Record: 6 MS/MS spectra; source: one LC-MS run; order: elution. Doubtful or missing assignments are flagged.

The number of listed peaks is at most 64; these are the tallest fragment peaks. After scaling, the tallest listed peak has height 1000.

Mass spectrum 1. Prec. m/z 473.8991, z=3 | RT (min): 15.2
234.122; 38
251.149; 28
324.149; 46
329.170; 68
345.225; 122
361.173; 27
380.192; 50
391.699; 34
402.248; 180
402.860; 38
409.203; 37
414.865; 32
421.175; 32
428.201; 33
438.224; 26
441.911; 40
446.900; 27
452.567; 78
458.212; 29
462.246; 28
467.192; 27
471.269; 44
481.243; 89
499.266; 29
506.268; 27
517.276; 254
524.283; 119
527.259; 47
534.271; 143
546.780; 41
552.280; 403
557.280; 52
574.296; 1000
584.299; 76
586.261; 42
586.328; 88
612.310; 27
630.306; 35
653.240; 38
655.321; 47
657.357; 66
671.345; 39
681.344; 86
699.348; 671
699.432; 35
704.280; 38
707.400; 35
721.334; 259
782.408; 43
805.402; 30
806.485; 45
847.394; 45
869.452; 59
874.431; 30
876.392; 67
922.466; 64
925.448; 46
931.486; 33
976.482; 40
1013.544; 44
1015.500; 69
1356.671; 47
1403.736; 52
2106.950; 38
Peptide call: LHETAFM(ox)GN(deam)GLGR
Estimated confidence: 99%
Alternative assignments: none
Fragment matches:
mz,ion
574.30,y6
699.35,b6
552.28,b5
721.33,y7
517.28,y5
402.25,y4
534.27,b5-H2O
345.23,y3
524.28,a5
481.24,b4
681.34,b6-H2O
452.57,parent-CH4SO+++
329.17,y7-CH4SO++
380.19,b3
586.26,b11-NH3++
251.15,b2
361.17,y7++

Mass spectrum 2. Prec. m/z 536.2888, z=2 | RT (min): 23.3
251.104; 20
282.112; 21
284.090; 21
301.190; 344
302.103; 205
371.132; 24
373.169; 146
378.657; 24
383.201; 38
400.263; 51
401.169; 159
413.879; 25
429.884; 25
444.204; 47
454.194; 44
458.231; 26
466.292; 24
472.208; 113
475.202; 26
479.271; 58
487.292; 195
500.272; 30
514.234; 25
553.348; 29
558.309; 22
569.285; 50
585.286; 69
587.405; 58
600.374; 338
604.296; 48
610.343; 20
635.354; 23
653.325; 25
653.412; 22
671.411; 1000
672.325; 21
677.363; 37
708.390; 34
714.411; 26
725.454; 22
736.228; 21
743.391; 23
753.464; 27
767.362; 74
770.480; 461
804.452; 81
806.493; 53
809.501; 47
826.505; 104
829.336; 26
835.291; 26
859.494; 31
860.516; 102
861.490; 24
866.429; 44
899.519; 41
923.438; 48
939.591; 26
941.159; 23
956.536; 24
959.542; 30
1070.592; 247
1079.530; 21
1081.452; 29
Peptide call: N(deam)GEVAISVPGK
Estimated confidence: 98%
Alternative assignments: none
Fragment matches:
mz,ion
671.41,y7
770.48,y8
301.19,y3
600.37,y6
302.10,b3
487.29,y5
401.17,b4
472.21,b5
585.29,b6
400.26,y4
454.19,b5-H2O
899.52,y9
753.46,y8-NH3
956.54,y10
653.41,y7-H2O
284.09,b3-H2O
672.33,b7

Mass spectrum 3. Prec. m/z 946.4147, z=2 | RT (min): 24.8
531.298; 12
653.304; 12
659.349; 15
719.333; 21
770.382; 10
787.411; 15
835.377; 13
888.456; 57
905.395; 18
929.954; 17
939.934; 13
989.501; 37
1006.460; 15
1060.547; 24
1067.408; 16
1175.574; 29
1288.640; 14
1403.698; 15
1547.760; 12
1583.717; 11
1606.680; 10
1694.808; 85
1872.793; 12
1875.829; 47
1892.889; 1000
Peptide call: LPVSEADLDGNDEGC(pam)MR
Estimated confidence: 30%
Alternative assignments: none
Fragment matches:
mz,ion
1067.41,y9

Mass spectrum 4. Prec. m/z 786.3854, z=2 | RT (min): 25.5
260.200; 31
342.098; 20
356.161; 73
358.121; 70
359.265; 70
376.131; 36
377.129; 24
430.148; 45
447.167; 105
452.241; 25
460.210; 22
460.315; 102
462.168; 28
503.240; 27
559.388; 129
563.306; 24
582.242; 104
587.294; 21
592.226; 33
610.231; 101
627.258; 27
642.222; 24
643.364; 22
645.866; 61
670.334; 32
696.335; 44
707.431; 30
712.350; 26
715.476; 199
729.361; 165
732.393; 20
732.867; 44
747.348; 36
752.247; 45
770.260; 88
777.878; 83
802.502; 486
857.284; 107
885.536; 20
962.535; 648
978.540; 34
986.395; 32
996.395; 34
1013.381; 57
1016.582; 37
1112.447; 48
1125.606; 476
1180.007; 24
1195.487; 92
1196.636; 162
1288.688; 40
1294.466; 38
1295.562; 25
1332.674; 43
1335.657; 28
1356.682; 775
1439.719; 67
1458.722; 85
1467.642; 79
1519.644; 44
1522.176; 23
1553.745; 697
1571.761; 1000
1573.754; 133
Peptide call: NTC(cam)AYC(cam)SGVVTVLK
Estimated confidence: 99%
Alternative assignments: none
Specificity: one end was not made by the enzyme
Fragment matches:
mz,ion
1571.76,parent
1356.68,y12
962.54,y9
802.50,y8
1125.61,y10
715.48,y7
729.36,y13++
1196.64,y11
559.39,y5
857.28,b7
447.17,b4
460.32,y4
610.23,b5
1195.49,b11-H2O
770.26,b6
777.88,parent-NH3++
358.12,b3-H2O
359.27,y3
1439.72,y13-H2O
1013.38,b9
1112.45,b10
752.25,b6-H2O
376.13,b3
592.23,b5-H2O
670.33,y12-NH3++
260.20,y2
1295.56,b12-NH3
563.31,y10++

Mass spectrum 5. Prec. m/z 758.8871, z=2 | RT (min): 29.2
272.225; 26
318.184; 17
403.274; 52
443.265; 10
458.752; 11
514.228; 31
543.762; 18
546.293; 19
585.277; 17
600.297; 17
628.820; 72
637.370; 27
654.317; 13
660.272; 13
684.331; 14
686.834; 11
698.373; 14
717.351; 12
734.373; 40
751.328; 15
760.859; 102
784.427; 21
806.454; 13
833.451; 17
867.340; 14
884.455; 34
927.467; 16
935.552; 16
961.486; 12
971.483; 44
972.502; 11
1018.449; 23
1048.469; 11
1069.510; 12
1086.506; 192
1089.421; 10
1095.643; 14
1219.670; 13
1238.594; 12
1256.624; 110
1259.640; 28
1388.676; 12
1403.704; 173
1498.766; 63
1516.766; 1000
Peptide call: IFGIN(deam)STVGIDDHK
Estimated confidence: 99%
Alternative assignments: none
Fragment matches:
mz,ion
1516.77,parent
1086.51,y10
1403.70,y13
1256.62,y12
628.82,y12++
971.48,y9
734.37,b7
884.46,y8
514.23,y4
546.29,b5
543.76,y10++
833.45,b8
318.18,b3
600.30,y11++
684.33,y6
717.35,b7-NH3
1238.59,y12-H2O

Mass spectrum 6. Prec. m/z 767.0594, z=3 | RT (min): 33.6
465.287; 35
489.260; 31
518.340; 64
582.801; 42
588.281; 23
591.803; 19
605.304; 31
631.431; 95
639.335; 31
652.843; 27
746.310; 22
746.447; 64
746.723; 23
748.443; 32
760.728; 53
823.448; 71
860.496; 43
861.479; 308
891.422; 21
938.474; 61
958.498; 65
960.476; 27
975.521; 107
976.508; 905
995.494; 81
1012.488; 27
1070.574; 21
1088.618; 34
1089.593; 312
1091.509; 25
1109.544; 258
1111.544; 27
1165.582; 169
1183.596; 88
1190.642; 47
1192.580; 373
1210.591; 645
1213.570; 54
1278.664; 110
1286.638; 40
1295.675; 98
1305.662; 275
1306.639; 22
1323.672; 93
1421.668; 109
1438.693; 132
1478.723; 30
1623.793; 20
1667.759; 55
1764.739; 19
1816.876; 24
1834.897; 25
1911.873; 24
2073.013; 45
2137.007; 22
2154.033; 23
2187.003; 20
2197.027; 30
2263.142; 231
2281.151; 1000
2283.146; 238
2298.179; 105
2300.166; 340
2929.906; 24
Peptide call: VTDRSLIWNTLDTETLELR with an aluminium ion in place of three protons (+23.958 Da); the site is not settled
Estimated confidence: 40%
Alternative assignments: none
Fragment matches:
mz,ion
976.51,y8
1210.59,b10
1192.58,b10-H2O
1089.59,y9
861.48,y7
1305.66,b11-H2O
1109.54,b9
1438.69,b12
1421.67,b12-NH3
1295.68,a11
1323.67,b11
995.49,b8
958.50,y8-H2O
1190.64,y10
652.84,y11++
1306.64,b11-NH3

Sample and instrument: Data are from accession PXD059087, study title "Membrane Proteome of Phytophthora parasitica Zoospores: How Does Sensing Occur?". Organism of origin: Phytophthora nicotianae. The sample: material: zoospore flagella membrane fraction; time: zoospore stage; medium: V8 liquid medium, then 2% water agar for 7 days, zoospores released in water; extract: membrane-enriched (Mem-PER), SDS-PAGE gel band in-gel tryptic digest. The protease here was trypsin. Data were collected on timsTOF Pro.